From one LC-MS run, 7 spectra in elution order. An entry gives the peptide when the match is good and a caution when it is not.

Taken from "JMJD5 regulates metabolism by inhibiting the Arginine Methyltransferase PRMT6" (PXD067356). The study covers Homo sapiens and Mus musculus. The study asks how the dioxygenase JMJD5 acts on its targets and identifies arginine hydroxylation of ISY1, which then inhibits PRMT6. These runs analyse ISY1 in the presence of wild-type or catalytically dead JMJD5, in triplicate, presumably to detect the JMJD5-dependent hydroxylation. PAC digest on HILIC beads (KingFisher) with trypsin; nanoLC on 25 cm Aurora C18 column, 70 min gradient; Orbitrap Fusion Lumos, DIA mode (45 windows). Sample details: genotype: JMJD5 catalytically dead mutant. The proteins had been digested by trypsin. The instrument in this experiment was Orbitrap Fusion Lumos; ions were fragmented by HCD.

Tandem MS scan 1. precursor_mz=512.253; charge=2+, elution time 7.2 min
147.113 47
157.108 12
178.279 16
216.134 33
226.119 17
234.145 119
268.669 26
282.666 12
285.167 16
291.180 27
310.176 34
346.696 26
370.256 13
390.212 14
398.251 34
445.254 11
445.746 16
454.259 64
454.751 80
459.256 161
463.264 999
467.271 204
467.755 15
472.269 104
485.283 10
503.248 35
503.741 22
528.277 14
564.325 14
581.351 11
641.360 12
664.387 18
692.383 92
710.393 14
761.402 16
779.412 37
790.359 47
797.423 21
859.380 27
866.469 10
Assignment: RQLS[+79.9663]PQSK
Match confidence: 99%
Molecular formula: C39H71N14O16P
Interpreted peaks:
precursor-H3PO4++	463.264
b4-H3PO4	467.271
y4	459.256
y2	234.145
b6-H3PO4	692.383
b6	790.359
y1	147.113
b7-H3PO4	779.412
precursor-H2O++	503.248
b3	398.251
y2-H2O	216.134
b7-H2O	859.380
b6-H3PO4++	346.696
precursor-NH3++	503.741
internal PQ	226.119
b2	285.167
b7-H3PO4++	390.212
y5-H3PO4	528.277
b5-H3PO4	564.325
a3	370.256
b5-H3PO4++	282.666
y6-H3PO4	641.360

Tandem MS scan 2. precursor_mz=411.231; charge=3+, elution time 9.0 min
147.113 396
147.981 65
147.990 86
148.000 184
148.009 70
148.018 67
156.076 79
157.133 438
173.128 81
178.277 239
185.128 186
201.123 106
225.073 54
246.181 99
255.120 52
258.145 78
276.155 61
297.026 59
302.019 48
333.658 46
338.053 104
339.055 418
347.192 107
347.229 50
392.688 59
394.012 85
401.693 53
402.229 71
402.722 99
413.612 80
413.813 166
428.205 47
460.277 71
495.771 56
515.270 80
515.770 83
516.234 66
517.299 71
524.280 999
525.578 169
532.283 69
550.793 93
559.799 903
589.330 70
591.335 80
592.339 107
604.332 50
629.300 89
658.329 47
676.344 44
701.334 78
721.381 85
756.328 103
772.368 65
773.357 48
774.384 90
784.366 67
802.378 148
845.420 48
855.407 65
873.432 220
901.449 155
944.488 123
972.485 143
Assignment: LAGSSGR[+14.0157]GGQTVK
Match confidence: 85%
Molecular formula: C50H90N18O18
Interpreted peaks:
y11++	524.280
y12++	559.799
a2	157.133
y1	147.113
b2	185.128
internal TV	201.123
y2	246.181
y12-H2O++	550.793
y11-NH3++	515.770
internal TV-CO	173.128
y11-H2O++	515.270
y5-NH3++	258.145
y6	589.330
y10++	495.771
y3	347.229

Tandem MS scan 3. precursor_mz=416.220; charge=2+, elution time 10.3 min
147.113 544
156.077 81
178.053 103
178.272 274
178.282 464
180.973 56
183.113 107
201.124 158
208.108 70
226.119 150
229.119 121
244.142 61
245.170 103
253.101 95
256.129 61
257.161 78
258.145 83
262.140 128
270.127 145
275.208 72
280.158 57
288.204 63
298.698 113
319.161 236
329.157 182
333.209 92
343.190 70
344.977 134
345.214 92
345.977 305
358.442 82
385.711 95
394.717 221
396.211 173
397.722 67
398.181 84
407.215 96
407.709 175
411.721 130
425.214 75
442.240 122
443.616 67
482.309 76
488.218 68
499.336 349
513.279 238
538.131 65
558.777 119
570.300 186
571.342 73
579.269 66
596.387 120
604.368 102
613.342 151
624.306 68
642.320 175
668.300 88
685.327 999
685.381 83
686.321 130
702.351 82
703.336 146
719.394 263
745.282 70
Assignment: [+43.0058]-ERLAGDK
Match confidence: 80%
Interpreted peaks:
b6	685.327
y1	147.113
b4	513.279
y3	319.161
b5	570.300
b2	329.157
precursor-NH3++	407.709
y2	262.140
b3	442.240
precursor-H2O++	407.215
b6-NH3	668.300
b3-NH3	425.214

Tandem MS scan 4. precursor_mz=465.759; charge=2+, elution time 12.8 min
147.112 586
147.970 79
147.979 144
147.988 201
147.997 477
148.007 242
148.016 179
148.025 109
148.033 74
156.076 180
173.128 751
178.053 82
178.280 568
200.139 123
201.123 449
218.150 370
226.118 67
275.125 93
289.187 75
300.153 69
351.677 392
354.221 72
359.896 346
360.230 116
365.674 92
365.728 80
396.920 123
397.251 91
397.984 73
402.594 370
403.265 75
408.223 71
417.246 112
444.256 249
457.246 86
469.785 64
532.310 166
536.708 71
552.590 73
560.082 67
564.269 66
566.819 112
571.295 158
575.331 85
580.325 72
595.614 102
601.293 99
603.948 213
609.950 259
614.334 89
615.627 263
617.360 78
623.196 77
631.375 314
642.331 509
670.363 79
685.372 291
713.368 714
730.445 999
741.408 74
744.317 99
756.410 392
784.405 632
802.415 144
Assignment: [+43.0058]-NRSIGAAAK
Match confidence: 80%
Interpreted peaks:
b7	713.368
b8	784.405
y1	147.112
b6	642.331
y2-NH3	201.123
a8	756.410
y2	218.150
a7	685.372
b5	571.295
y2-H2O	200.139
y5	417.246
a6	614.334
precursor-NH3++	457.246
y7	617.360
y3	289.187

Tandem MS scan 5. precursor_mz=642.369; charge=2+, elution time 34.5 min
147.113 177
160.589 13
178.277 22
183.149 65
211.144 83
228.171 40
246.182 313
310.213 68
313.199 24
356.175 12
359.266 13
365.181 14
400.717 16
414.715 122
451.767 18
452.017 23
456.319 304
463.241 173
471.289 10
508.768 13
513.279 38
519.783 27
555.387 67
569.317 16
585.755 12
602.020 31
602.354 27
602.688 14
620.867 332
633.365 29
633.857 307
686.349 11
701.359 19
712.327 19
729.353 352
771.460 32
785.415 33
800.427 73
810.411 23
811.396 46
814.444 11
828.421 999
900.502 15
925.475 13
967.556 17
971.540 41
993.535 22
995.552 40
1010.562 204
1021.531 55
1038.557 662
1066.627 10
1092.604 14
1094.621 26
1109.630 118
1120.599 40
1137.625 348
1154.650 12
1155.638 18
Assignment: [+43.0058]-LRAESEVPIVK
Match confidence: 85%
Molecular formula: C56H98N16O18
Interpreted peaks:
b7	828.421
b9	1038.557
b6	729.353
b10	1137.625
y2	246.182
precursor-NH3++	633.857
y4	456.319
a9	1010.562
y1	147.113
b8++	463.241
b7++	414.715
y10-H2O	1109.630
internal PI	211.144
a7	800.427
internal VPI	310.213
y5	555.387
internal PI-CO	183.149
b9-NH3	1021.531
b7-NH3	811.396
y9	971.540
y2-H2O	228.171
b10-NH3	1120.599
b4	513.279
y7	771.460
precursor-H2O++	633.365
b9++	519.783
b2	313.199
b7-H2O	810.411
a6	701.359
b6-NH3	712.327
b10++	569.317
y8	900.502
b6++	365.181
y3	359.266
b8	925.475
b6-H2O++	356.175

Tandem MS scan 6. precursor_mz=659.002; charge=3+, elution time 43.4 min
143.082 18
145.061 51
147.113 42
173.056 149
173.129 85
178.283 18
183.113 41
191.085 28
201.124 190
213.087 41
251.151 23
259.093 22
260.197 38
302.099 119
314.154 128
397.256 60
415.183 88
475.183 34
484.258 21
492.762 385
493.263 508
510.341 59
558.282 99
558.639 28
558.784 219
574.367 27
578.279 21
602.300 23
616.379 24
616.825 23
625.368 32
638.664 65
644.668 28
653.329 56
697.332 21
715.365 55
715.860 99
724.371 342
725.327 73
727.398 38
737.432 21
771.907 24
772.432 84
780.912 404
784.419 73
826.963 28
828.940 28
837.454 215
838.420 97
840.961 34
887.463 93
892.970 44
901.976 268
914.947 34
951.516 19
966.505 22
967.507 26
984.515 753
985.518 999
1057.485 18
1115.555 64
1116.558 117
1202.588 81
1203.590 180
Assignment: [+43.0058]-EELIQSMDRVDREIAK
Match confidence: 40%
Interpreted peaks:
y13++	780.912
y12++	724.371
y15++	901.976
y14++	837.454
y2-NH3	201.124
b1	173.056
b2	302.099
y12-NH3++	715.860
b3	415.183
precursor-NH3+++	653.329
y12-H2O++	715.365
a1	145.061
y15-H2O++	892.970
y1	147.113
b15++	914.947
y14-NH3++	828.940
y14+++	558.639
y13-H2O++	771.907
y5	616.379
y10++	616.825

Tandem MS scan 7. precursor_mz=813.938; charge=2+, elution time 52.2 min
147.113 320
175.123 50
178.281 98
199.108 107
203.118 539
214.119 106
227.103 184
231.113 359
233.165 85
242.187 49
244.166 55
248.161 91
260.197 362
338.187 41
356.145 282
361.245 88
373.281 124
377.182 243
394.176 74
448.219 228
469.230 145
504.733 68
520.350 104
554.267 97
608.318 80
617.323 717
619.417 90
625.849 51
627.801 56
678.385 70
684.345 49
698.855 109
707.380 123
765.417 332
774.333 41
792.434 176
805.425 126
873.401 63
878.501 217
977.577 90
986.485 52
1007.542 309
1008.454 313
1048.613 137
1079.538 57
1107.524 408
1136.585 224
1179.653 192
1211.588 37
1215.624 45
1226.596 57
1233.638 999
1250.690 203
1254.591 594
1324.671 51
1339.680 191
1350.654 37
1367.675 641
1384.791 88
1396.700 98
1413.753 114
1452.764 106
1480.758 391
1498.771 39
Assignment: [+43.0058]-GIYAMASRDVFLLK
Match confidence: 65%
Interpreted peaks:
b12	1367.675
b11	1254.591
b10	1107.524
b13	1480.758
y2	260.197
y1	147.113
b9	1008.454
b3	377.182
b4	448.219
y11	1250.690
y10	1179.653
a12	1339.680
y9	1048.613
precursor-NH3++	805.425
y3	373.281
y12++	707.380
y12	1413.753
b2	214.119
a13	1452.764
y4	520.350
b10++	554.267
y5	619.417
y8	977.577
b9++	504.733
a11	1226.596
b11++	627.801
y11++	625.849
b12++	684.345
y2-H2O	242.187
b12-NH3	1350.654